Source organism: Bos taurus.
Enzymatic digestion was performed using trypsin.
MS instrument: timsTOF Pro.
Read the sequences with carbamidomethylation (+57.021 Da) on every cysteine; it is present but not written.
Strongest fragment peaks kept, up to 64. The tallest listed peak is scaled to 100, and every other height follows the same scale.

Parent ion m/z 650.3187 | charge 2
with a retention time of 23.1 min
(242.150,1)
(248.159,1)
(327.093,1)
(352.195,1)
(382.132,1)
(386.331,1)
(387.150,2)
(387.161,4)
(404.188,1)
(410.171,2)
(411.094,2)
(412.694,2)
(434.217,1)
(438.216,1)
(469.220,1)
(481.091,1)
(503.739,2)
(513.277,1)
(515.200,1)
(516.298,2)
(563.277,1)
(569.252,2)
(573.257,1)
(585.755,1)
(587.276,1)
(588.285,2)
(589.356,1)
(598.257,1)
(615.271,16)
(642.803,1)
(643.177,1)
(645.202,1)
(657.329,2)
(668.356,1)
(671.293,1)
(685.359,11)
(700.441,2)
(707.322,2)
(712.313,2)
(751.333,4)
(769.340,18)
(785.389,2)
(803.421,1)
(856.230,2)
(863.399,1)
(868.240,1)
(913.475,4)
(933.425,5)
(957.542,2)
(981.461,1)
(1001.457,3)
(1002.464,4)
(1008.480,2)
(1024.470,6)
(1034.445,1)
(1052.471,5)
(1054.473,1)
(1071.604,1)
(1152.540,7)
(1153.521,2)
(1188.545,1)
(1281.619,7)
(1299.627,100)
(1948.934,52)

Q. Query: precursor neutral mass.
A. That works out to 1298.623 Da: (m/z − 1.00728) × 2.

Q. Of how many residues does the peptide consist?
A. It contains 11 residues.

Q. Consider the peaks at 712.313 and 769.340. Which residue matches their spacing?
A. Gap 57.027: glycine (G), residue mass 57.021.

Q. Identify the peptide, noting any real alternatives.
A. {"RDDVEPGPWTK": "very strong"}

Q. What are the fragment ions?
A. 1299.627 -> precursor | 769.340 -> b7 | 615.271 -> b5 | 685.359 -> y6 | 1052.471 -> b9 | 913.475 -> y8 | 387.161 -> b3 | 751.333 -> b7-H2O | 712.313 -> b6 | 1153.521 -> b10 | 513.277 -> y4-H2O | 587.276 -> a5 | 248.159 -> y2

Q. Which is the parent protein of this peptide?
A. E3 ubiquitin-protein ligase UHRF1 (UHRF1, A7E320), residues 586 to 596.

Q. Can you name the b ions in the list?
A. b3, b5, b6, b7, b9 and b10.

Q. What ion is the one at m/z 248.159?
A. m/z 248.159 corresponds to y2, i.e. the last 2 residues (TK), charge 1+.

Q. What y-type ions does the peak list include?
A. y2, y6 and y8.